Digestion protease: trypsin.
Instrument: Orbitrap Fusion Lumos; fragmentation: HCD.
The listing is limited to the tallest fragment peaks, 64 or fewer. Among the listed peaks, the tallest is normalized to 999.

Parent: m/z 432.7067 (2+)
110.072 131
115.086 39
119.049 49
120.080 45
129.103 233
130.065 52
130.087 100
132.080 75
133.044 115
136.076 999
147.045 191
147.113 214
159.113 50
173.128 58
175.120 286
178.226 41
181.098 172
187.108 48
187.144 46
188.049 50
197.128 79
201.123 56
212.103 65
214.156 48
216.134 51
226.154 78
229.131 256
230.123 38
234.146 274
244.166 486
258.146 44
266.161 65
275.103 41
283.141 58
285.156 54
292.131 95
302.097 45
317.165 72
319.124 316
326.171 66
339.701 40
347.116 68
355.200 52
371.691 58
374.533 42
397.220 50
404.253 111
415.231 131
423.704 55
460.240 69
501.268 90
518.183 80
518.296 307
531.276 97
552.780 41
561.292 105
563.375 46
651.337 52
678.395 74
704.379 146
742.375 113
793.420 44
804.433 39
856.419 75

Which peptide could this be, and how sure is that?
1. C(+57.02)WNGISK: 0.99

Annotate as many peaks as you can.
y1-H2O = 129.103, y1-NH3 = 130.087, a1 = 133.044, y1 = 147.113, y2-H2O = 216.134, y2 = 234.146, GIS internal = 258.146, NGI internal = 285.156, a2 = 319.124, b2 = 347.116, y4 = 404.253, prec-H2O^2 = 423.704, y5-NH3 = 501.268, b4 = 518.183, y5 = 518.296, y6 = 704.379

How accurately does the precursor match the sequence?
Theoretical m/z = 432.7053, thus error = +3.3 ppm.

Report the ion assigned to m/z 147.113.
m/z 147.113: y1, the last residue (K), charge 1+.

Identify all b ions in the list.
b2 and b4.